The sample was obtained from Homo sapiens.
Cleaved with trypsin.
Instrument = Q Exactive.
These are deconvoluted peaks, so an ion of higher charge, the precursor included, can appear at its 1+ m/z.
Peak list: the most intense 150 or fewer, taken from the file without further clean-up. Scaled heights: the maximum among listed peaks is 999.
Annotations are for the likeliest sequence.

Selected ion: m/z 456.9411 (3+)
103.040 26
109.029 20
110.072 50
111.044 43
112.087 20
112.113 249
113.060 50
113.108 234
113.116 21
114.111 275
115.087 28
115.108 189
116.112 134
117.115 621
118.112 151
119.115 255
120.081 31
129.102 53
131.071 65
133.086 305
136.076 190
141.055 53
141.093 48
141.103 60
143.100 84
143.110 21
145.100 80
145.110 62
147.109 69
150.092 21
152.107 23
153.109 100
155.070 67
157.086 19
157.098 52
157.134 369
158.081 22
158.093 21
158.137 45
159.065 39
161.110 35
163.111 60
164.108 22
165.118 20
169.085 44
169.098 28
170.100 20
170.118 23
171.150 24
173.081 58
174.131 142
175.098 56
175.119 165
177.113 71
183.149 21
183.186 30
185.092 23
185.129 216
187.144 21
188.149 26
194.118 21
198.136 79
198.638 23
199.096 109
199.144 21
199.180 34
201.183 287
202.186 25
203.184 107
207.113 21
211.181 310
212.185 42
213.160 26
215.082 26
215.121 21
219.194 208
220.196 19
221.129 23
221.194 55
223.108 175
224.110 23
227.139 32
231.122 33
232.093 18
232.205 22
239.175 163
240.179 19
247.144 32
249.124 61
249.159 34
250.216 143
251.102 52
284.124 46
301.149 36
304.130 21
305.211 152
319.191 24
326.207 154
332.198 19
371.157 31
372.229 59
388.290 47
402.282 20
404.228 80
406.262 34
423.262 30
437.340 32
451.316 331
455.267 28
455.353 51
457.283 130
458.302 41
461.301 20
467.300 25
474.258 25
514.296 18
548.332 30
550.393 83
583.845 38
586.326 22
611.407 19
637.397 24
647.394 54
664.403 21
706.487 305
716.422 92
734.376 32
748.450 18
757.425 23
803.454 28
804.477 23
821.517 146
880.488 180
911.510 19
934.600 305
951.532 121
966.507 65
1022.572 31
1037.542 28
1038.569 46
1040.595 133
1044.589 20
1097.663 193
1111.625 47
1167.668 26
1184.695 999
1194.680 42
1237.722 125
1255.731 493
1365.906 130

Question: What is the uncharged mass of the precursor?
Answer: Evaluating 3 × (m/z − 1.00728) gives 1367.801 Da.

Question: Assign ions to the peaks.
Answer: {"175.119": "y1+", "706.487": "y3+", "821.517": "y4+", "934.600": "y5+", "1097.663": "y6+", "1184.695": "y7+", "1255.731": "y8+", "185.129": "b2+", "158.093": "y1-NH3+", "1167.668": "y7-NH3+", "583.845": "y7-H2O++", "1237.722": "y8-H2O+", "157.134": "a2+", "112.087": "imm. R-NH3", "136.076": "imm. Y", "305.211": "intact tag", "113.108": "reporter", "113.116": "reporter", "114.111": "reporter", "115.108": "reporter", "116.112": "reporter", "117.115": "reporter", "118.112": "reporter", "119.115": "reporter", "158.137": "a2+ iso1"}

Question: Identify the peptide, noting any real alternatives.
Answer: LASYLDK[iTRAQ8plex]VR, probability 99%

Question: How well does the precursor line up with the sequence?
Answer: Calc. m/z 456.9433, error -4.7 ppm.

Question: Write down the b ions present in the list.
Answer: b2.